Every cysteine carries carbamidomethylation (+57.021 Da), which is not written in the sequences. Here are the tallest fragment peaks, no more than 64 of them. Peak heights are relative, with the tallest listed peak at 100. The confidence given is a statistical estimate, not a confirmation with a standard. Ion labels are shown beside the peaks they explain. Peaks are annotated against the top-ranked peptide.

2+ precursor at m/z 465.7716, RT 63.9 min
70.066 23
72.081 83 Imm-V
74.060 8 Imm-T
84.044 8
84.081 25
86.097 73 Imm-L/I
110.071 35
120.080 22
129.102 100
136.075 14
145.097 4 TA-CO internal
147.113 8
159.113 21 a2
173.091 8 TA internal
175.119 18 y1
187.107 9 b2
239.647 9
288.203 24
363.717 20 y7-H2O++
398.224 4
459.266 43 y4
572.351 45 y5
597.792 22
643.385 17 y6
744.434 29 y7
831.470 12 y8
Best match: VSTAIANVR, very strong, 99%
Modified residues: none
Molecular formula: C39H71N13O13
Calculated monoisotopic mass: 929.5294 Da
Share of listed intensity explained: 57%
From protein: Abasic site processing protein (PP_2941, Q88IQ8)
Residues: 242-250
Protein's organism: Pseudomonas putida
Neutral mass: 929.529 Da

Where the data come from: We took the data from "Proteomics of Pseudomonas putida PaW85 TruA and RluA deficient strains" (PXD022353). Sampled organism(s): Pseudomonas putida KT2440. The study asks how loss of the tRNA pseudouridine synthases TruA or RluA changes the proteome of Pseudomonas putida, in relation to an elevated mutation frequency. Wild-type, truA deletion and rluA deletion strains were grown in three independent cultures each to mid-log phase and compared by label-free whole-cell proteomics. Experimental condition: strain: PaW85 (KT2440 isogenic); material: whole cells; genotype: wild type; medium: M9 glucose + casamino acids; time: mid-log phase. Protease for the digest: trypsin. Run on LTQ Orbitrap XL.